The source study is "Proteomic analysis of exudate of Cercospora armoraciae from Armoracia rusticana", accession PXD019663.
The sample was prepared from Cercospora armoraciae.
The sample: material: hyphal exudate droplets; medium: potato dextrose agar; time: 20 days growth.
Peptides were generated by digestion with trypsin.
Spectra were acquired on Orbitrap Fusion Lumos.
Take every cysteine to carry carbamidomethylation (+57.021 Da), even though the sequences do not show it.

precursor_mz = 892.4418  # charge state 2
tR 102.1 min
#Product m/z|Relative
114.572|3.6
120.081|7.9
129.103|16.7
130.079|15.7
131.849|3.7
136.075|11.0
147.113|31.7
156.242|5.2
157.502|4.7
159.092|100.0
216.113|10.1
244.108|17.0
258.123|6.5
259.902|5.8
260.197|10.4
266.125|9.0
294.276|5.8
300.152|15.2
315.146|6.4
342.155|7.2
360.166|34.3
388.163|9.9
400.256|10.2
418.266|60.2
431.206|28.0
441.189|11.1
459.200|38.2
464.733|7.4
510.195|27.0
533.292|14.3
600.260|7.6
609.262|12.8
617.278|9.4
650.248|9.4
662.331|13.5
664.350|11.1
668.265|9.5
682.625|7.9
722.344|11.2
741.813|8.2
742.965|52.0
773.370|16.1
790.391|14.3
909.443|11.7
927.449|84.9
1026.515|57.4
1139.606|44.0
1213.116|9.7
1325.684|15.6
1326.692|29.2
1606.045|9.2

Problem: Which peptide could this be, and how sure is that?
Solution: GSGWAWLVHQEDGTLK
Reliability: 99%

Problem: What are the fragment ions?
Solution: y1-H2O (129.103), y1 (147.113), Imm-W (159.092), int. GW-CO (216.113), int. GW (244.108), int. WA (258.123), y2 (260.197), int. HQ (266.125), int. GWA (315.146), a4 (360.166), b4 (388.163), y4-H2O (400.256), y4 (418.266), a5 (431.206), b5-H2O (441.189), b5 (459.200), int. HQED (510.195), y5 (533.292), y6 (662.331), y7-NH3 (773.370), y7 (790.391), y8-H2O (909.443), y8 (927.449), y9 (1026.515), y10 (1139.606), y11 (1325.684)

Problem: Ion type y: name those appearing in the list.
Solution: y1, y2, y4, y5, y6, y7, y8, y9, y10 and y11.

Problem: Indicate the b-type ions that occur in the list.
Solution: b4 and b5.

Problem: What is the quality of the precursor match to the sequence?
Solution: By calculation the m/z is 892.4417, which means an error of +0.1 ppm.

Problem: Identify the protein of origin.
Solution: Superoxide dismutase (CKM354_000288000, A0A9P3FA17, Cercospora kikuchii), residues 168 to 183; the same sequence is also encoded elsewhere (other genes: 1).